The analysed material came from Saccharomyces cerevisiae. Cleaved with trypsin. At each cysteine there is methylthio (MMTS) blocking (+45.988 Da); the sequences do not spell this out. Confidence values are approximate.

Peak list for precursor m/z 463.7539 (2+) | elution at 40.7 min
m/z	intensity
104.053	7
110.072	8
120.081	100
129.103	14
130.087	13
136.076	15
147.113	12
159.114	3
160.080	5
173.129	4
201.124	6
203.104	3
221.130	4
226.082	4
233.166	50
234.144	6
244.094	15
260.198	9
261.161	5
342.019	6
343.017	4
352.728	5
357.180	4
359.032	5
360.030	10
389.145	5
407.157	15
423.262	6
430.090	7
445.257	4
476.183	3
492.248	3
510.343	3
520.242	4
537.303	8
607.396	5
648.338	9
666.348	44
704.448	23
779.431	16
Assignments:
Imm-F 120.08
y1-18 129.10
y1-17 130.09
Imm-Y 136.08
y1 147.11
internal-EN-18 226.08
a2 233.17
internal-EN 244.09
y2 260.20
b2 261.16
internal-IEN 357.18
internal-ENY-18 389.15
internal-ENY 407.16
y3 423.26
internal-IENY 520.24
y4 537.30
y5-18 648.34
y5 666.35
y6 779.43
Proposed sequence: FIENYLK
Confidence: 99%
Elemental formula: C45H67N9O12
Monoisotopic mass: 925.4909 Da
Cleavages seen: 6 of 6
Protein's organism: Saccharomyces cerevisiae
Probable second peptide in the scan: MTENVLPPHILK, 3+, precursor 464.60. Ions: b4 476.18, y4 510.34, y5 607.40, y6 704.45